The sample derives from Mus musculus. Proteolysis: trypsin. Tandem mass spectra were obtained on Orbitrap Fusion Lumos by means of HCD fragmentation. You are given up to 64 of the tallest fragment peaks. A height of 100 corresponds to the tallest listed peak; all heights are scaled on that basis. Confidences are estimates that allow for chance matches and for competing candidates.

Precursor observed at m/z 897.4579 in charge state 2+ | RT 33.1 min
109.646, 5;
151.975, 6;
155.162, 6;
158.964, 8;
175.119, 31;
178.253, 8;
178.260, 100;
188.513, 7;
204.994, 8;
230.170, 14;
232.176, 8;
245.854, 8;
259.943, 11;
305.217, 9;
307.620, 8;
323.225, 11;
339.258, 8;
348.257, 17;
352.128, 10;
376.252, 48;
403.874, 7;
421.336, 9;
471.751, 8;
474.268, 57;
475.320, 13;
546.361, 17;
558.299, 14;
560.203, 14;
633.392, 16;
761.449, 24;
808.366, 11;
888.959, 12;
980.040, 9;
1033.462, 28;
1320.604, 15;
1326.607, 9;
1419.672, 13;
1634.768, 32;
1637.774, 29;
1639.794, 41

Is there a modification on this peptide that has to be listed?
Reportable modification: yes; a TMTpro tag on the N-terminus.

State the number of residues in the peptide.
14 amino acid residues.

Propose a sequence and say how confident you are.
1. [+304.2071]-AVASQPESMDAVER 99%

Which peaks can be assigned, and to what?
y1 at 175.12, intact tag at 305.22, a1 at 348.26, b1 at 376.25, y4 at 474.27, b2 at 475.32, b3 at 546.36, int. PESMD at 560.20, b4 at 633.39, b5 at 761.45, y9 at 1033.46

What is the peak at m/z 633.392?
The peak at m/z 633.392 is the ion b4, which here means the first 4 residues (AVAS), charge 1+.

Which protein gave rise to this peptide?
4'-phosphopantetheine phosphatase (Pank4, Q80YV4), residues 463 to 476.

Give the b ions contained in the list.
b1, b2, b3, b4 and b5.

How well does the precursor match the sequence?
Calculated m/z 897.4548 implies an error of +3.5 ppm.